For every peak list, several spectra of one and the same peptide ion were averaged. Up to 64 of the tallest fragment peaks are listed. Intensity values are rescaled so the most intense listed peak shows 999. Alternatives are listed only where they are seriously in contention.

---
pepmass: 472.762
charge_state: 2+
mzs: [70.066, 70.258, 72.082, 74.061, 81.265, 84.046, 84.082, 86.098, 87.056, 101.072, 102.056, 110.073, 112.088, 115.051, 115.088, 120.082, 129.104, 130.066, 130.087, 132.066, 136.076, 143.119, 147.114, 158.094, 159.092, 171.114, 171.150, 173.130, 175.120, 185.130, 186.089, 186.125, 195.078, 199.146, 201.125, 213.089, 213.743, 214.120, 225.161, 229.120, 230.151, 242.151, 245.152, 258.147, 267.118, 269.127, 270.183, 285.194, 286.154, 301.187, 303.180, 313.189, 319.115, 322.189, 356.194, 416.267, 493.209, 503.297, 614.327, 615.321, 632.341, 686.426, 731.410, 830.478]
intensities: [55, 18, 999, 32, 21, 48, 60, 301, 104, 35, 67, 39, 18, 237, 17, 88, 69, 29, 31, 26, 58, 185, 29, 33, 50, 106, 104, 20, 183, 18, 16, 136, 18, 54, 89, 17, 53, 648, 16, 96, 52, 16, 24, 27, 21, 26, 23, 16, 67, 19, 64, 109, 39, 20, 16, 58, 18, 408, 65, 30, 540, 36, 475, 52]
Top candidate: (carb)-AVVESIQR
Chance of being right: 0.99
Monoisotopic mass: 943.5087 Da | Intensity explained: 79% | Backbone bonds with an ion: 7 of 7 | Protein match: Small ribosomal subunit protein uS8 (rpsH, P0A7W7) | Species: Escherichia coli
Fragment ions: 72.082 -> immonium V | 214.120 -> b2 | 632.341 -> y5 | 731.410 -> y6 | 503.297 -> y4 | 86.098 -> immonium L/I | 115.051 -> b1 | 175.120 -> y1 | 186.125 -> a2 | 313.189 -> b3 | 171.150 -> internal VV-CO | 87.056 -> a1 | 229.120 -> internal VE | 201.125 -> internal SI | 286.154 -> y2-NH3 | 102.056 -> immonium E | 614.327 -> y5-H2O | 303.180 -> y2 | 416.267 -> y3 | 199.146 -> internal VV | 830.478 -> y7 | 84.046 -> immonium E-H2O | 101.072 -> immonium Q | 158.094 -> y1-NH3 | 615.321 -> y5-H2O iso1 | 173.130 -> internal SI-CO | 112.088 -> immonium R-NH3 | 242.151 -> internal IQ | 285.194 -> a3

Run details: Source organism: Escherichia coli. Spectra were acquired by HCD fragmentation.